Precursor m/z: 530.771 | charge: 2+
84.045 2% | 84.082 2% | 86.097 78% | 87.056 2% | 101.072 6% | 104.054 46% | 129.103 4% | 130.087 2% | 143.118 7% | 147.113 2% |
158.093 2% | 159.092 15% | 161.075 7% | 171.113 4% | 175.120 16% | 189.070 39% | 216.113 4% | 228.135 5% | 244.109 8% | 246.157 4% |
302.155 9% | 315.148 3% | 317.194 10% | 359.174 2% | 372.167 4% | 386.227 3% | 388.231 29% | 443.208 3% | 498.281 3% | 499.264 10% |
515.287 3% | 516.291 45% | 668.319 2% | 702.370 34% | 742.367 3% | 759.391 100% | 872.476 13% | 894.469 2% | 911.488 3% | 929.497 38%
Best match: MGLGWQAAAR
Chance of being right: 0.99
Matched intensity: 95%
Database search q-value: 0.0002
Species: Streptomyces rimosus
Measured neutral mass: 1059.527 Da
Order not shown by the fragments: none
Interpreted peaks:
| m/z | ion |
|---|---|
| 175.120 | y1 |
| 246.157 | y2 |
| 317.194 | y3 |
| 388.231 | y4 |
| 516.291 | y5 |
| 702.370 | y6 |
| 759.391 | y7 |
| 872.476 | y8 |
| 929.497 | y9 |
| 189.070 | b2 |
| 302.155 | b3 |
| 359.174 | b4 |
| 158.093 | y1-NH3 |
| 499.264 | y5-NH3 |
| 742.367 | y7-NH3 |
| 161.075 | a2 |
| 143.118 | internal GL-CO |
| 171.113 | internal GL |
| 216.113 | internal GW-CO |
| 228.135 | internal GLG |
| 244.109 | internal GW |
| 315.148 | internal WQ |
| 372.167 | internal GWQ |
| 443.208 | internal GWQA |
| 84.045 | Q-NH3 immonium |
| 86.097 | L/I immonium |
| 101.072 | Q immonium |
| 104.054 | M immonium |
| 159.092 | W immonium |

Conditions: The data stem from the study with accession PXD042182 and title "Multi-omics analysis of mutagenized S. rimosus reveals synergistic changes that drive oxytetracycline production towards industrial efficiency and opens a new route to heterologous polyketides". The biological material was derived from Streptomyces rimosus subsp. rimosus. The sample: material: cells. The protease here was trypsin. Spectra from Q Exactive HF. Fragments with a clear isotope pattern were recalculated as singly charged ions.